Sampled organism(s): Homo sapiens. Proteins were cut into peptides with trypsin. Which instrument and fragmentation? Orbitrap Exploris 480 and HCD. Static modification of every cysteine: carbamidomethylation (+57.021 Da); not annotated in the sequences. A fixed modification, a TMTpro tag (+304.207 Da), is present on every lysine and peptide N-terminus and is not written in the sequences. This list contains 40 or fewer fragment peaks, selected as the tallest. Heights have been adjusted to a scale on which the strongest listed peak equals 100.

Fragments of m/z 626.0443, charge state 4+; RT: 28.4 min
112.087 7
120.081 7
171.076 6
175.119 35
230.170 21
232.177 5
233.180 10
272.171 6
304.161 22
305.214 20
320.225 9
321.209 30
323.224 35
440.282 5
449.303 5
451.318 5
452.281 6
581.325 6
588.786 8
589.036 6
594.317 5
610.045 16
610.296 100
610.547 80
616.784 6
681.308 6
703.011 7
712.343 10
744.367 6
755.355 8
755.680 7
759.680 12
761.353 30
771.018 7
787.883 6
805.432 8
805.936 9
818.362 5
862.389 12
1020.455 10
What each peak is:
112.087  immonium R-NH3
120.081  immonium F
175.119  y1
304.161  y2
305.214  tag ion
452.281  b1
581.325  b2
610.045  prec-CH4SO++++
755.355  b9-H2O++
818.362  y6
Shortlist:
* FEQERM[+15.9949]EQERQEQEER: fairly confident
Modifications: oxidation on M6
Formula: C95[13C]7H162N30[15N]2O39S
Calculated monoisotopic mass: 2500.1573 Da
Intensity explained: 22%
Protein's organism: Homo sapiens
Measured neutral mass: 2500.148 Da